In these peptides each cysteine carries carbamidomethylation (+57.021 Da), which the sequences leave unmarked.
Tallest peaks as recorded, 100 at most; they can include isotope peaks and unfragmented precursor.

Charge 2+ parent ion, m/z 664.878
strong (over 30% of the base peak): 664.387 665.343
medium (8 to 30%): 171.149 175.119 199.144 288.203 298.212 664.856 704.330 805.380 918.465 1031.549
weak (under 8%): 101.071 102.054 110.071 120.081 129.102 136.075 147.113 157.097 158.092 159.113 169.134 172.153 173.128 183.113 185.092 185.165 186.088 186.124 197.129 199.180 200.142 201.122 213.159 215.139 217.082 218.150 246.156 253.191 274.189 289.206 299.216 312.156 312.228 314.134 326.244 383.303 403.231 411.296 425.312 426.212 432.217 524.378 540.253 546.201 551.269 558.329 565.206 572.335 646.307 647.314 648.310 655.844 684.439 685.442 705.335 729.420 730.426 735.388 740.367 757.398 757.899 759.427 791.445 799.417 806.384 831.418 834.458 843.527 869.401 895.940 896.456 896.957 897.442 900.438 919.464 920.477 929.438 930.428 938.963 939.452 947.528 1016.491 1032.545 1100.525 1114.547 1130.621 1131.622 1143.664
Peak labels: immonium Q at 101.071; immonium E at 102.054; y1-NH3 at 158.092; a2 at 171.149; a2 13C at 172.153; y1 at 175.119; internal-VI-CO at 185.165; internal-QG at 186.088; internal-LT-H2O at 197.129; b2 at 199.144; internal-VI at 213.159; internal-LT at 215.139; y2 at 246.156; b3 at 298.212; b3 13C at 299.216; internal-VVI at 312.228; internal-VIL at 326.244; a4 at 383.303; b4 at 411.296; internal-VVIL at 425.312; y4 at 432.217; b5 at 524.378; y6 at 647.314; y7 at 704.330; y7 13C at 705.335; y8 at 805.380; y8 13C at 806.384; y9 at 918.465; y9 13C at 919.464; y10 at 1031.549; y10 13C at 1032.545; y11 at 1130.621; y11 13C at 1131.622
Candidate: VVVILTGSQGEAR, 0.99
Mods: none; Chemical formula: C57H101N17O19; Calculated monoisotopic mass: 1327.7460 Da; Intensity explained: 40%; Bond coverage: 9 of 12; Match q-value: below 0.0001; Residues whose order the peaks leave open: S8-Q9, G10-E11

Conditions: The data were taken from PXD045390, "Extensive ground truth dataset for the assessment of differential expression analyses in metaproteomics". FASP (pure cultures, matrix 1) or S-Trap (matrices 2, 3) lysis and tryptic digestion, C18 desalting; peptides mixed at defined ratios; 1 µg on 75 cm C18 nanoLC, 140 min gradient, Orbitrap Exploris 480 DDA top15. Proteolytic enzyme: trypsin. Fragmentation by HCD; spectra measured on Orbitrap Exploris 480.